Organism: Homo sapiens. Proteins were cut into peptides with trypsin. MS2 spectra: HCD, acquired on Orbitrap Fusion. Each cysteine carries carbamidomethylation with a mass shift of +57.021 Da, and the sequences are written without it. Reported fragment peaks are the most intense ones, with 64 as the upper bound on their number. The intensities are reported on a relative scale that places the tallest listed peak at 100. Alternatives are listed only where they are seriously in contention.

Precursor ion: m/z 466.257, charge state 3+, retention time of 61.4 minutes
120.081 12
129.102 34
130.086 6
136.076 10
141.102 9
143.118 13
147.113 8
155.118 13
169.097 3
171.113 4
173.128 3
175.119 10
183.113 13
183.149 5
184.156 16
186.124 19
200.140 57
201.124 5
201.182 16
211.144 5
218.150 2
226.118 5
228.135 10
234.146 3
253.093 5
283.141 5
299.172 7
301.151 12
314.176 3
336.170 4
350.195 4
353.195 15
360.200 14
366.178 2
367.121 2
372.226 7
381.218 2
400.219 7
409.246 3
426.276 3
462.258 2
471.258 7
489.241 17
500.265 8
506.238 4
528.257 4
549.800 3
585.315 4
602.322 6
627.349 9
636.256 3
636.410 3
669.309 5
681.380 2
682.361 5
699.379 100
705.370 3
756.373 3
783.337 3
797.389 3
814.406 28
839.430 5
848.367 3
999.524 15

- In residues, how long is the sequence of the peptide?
  13 residues in total.

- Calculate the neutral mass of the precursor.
  1395.749 Da, from (m/z − 1.00728) × 3.

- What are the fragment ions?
  int AV-CO 143.118, int AV 171.113, y1 175.119, int PL-CO 183.149, int GK 186.124, a2 200.140, int PL 211.144, b2 228.135, b3 299.172, int GKD 301.151, y6^2+ 350.195, y3 360.200, b4-NH3 381.218, int VGKD 400.219, y4 489.241, y9^2+ 500.265, y10^2+ 549.800, y11^2+ 585.315, y5 602.322, y6 699.379, y7 814.406, y9 999.524

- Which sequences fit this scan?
  NIAVGKDPLEGQR
Assignment confidence: 99%

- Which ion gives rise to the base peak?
  The peak at m/z 699.379 is assigned to y6, which represents the last 6 residues (PLEGQR), charge 1+.

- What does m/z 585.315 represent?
  The peak at m/z 585.315 is y11^2+: the last 11 residues (AVGKDPLEGQR), charge 2+.